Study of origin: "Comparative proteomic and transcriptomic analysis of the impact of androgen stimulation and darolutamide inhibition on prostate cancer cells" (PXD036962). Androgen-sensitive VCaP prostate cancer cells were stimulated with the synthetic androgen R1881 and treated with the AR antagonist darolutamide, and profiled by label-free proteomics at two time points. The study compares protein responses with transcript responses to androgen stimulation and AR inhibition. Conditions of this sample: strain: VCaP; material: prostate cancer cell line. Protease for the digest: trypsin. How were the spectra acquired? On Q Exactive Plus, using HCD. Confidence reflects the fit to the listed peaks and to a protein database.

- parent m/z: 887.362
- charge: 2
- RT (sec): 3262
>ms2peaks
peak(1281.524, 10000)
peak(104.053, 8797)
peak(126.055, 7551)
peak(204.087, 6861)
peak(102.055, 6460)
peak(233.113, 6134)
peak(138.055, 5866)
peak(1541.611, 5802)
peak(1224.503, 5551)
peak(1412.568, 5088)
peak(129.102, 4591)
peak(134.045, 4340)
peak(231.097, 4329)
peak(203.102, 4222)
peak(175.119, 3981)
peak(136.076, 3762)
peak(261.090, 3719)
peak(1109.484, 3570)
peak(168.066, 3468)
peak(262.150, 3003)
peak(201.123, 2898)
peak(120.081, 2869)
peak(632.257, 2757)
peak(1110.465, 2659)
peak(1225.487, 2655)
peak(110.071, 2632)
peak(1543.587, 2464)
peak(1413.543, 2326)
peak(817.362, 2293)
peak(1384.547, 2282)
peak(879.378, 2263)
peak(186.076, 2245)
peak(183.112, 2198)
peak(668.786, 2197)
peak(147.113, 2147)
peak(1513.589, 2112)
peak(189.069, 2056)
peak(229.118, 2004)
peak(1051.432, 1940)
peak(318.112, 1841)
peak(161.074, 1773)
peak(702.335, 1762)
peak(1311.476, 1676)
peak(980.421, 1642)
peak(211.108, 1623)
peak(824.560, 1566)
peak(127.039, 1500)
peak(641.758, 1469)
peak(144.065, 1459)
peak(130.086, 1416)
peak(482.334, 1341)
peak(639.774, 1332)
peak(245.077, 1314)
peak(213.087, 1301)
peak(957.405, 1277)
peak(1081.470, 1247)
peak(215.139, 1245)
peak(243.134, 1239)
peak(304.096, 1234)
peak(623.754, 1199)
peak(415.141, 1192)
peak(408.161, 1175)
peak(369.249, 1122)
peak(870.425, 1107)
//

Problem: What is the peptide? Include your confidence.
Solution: TEDSIRDYEDGMEVD
How sure: 0.99

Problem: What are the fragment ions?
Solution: 134.05: y1, 233.11: y2, 231.10: b2, 702.34: b6, 817.36: b7, 980.42: b8, 1109.48: b9, 1224.50: b10, 1281.52: b11, 1412.57: b12, 1541.61: b13, 213.09: b2-H2O, 415.14: b4-H2O, 632.26: b11-H2O²⁺, 203.10: a2, 304.10: int. DGM, 318.11: int. GME, 102.06: imm. E, 104.05: imm. M, 136.08: imm. Y

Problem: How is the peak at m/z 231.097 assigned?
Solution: m/z 231.097 represents b2, namely the first 2 residues (TE), charge 1+.

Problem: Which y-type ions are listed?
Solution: y1 and y2.